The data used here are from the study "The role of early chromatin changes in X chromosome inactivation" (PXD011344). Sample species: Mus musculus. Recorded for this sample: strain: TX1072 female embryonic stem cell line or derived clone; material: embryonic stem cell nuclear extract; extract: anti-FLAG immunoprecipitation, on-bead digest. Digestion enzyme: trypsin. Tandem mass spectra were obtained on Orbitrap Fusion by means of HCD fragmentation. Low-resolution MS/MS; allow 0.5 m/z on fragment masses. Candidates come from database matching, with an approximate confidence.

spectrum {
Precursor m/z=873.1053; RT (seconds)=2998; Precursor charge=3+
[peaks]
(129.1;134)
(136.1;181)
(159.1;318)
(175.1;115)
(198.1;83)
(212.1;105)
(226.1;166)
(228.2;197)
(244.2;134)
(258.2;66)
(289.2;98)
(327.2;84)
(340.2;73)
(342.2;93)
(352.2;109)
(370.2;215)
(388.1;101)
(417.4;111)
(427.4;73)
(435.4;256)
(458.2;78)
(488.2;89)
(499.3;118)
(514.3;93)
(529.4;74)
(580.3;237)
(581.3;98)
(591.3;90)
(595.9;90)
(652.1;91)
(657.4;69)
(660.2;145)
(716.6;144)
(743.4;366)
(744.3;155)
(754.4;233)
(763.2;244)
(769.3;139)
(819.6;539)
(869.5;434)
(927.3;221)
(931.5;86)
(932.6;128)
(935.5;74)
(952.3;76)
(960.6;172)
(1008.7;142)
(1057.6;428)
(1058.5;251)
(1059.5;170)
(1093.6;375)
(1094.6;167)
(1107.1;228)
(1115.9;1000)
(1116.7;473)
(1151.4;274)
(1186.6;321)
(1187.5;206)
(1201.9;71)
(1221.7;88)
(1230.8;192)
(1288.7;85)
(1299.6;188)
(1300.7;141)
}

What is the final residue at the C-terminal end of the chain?
Arginine (R).

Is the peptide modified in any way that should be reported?
No, none.

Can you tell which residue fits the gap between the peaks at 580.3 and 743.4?
The difference is 163.1, which corresponds to tyrosine (Y), residue mass 163.1.

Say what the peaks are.
| m/z | ion |
|---|---|
| 175.1 | y1 +R |
| 289.2 | y2 +N |
| 580.3 | y4 +YQ |
| 743.4 | y5 +Y |
| 1057.6 | y7 +WQ |
| 529.4 | y7^2 |
| 1186.6 | y8 +E |
| 1299.6 | y9 +L |
| 763.2 | y11^2 +PQ |
| 819.6 | y12^2 +N |
| 932.6 | y15^2 +PGA |
| 1115.9 | y18^2 +PLR |
| 1151.4 | y19^2 +A |
| 1201.9 | y20^2 +T |
| 388.1 | b5 |
| 754.4 | b8 +PLR |
| 1093.6 | b12 |
| 595.9 | b13^2 +P |
| 660.2 | b14^2 +Q |
| 716.6 | b15^2 +L |
| 198.1 | b3-H2O |
| 370.2 | b5-H2O |
| 417.4 | y3 or b9-H2O^2 |
| 136.1 | immonium Y |
| 581.3 | y4 iso1 |
| 744.3 | y5 iso1 |
| 1058.5 | y7 iso1 |
| 1094.6 | b12 iso1 |
| 1187.5 | y8 iso1 |
| 1300.7 | y9 iso1 |

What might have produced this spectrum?
GTGTAPLRPGANPQLEWQYYQNR
Match probability: 0.99
Alternatives: none found

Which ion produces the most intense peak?
The peak at m/z 1115.9 belongs to y18^2, i.e. the last 18 residues (PLRPGANPQLEWQYYQNR), charge 2+.

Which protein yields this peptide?
DNA repair protein REV1 (Rev1, Q920Q2), residues 449 to 471.

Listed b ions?
b5, b8, b12, b13, b14 and b15.

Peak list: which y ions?
y1, y2, y4, y5, y7, y8, y9, y11, y12, y15, y18, y19 and y20.